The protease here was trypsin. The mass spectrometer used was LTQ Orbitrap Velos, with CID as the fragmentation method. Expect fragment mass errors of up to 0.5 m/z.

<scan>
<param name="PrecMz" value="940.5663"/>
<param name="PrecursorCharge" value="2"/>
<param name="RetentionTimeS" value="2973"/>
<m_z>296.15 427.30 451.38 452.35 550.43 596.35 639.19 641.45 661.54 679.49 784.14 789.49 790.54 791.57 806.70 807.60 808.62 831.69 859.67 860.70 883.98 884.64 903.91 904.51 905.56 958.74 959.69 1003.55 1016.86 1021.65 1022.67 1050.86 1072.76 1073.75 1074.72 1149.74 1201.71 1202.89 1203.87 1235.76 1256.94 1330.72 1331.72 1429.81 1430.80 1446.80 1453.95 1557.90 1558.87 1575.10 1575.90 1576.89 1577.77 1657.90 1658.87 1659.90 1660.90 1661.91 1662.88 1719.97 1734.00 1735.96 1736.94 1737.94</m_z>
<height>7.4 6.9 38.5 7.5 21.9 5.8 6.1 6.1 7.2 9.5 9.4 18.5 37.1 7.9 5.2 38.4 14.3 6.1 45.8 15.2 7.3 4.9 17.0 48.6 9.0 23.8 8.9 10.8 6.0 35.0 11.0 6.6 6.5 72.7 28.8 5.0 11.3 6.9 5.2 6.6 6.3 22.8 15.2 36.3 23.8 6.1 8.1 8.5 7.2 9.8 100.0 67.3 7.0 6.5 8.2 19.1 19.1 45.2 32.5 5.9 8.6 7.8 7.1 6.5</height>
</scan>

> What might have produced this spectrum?
(ac)-ASLLK(itraq8)VDQEVK(itraq8) [firm, 99%]

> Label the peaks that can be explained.
  296.15 b3-H2O
  427.30 b4
  451.38 y1
  452.35 y1 M+1
  550.43 y2
  661.54 y3-H2O
  679.49 y3
  784.14 y8++
  789.49 y4-H2O
  790.54 y4-NH3
  791.57 y4-NH3 M+1
  807.60 y4
  808.62 y4 M+1
  859.67 b5
  860.70 b5 M+1
  883.98 y10++
  958.74 b6
  959.69 b6 M+1
  1003.55 y6-H2O
  1021.65 y6
  1022.67 y6 M+1
  1073.75 b7
  1074.72 b7 M+1
  1201.71 b8
  1202.89 b8 M+1
  1330.72 b9
  1331.72 b9 M+1
  1429.81 b10
  1430.80 b10 M+1
  1453.95 y7

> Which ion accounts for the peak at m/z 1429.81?
The ion observed at m/z 1429.81 is b10. It represents the first 10 residues (ASLLKVDQEV), charge 1+.

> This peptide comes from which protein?
Amine oxidase (Q7TP38, Rattus norvegicus), residues 2 to 12; it is shared, with other genes numbering 1.

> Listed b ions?
b4, b5, b6, b7, b8, b9 and b10.